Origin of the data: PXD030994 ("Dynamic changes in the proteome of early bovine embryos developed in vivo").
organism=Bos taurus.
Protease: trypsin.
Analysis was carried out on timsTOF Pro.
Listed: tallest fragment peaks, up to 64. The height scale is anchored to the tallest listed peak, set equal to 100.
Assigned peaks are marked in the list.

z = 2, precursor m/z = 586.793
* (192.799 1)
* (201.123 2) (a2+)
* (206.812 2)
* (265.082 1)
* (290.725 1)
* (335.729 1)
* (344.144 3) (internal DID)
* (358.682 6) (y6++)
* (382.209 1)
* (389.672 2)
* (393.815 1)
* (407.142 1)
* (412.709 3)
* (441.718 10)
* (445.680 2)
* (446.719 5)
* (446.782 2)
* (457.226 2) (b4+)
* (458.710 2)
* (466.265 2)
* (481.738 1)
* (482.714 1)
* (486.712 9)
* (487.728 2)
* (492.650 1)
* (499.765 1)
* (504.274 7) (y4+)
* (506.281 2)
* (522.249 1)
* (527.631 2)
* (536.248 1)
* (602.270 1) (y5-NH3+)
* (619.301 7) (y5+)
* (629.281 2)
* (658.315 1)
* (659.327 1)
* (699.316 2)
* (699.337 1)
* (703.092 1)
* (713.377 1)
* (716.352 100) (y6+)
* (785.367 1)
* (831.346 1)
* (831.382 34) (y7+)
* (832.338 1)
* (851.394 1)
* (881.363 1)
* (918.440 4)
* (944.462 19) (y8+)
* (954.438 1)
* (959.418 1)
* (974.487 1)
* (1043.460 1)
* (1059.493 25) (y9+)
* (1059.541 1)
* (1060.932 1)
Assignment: IDIDPDETVR
Probability: 0.99
Elemental formula: C49H81N13O20; Calculated monoisotopic mass: 1171.5721 Da; Matched intensity: 70%; Order not fixed by the main ion series: E7-R10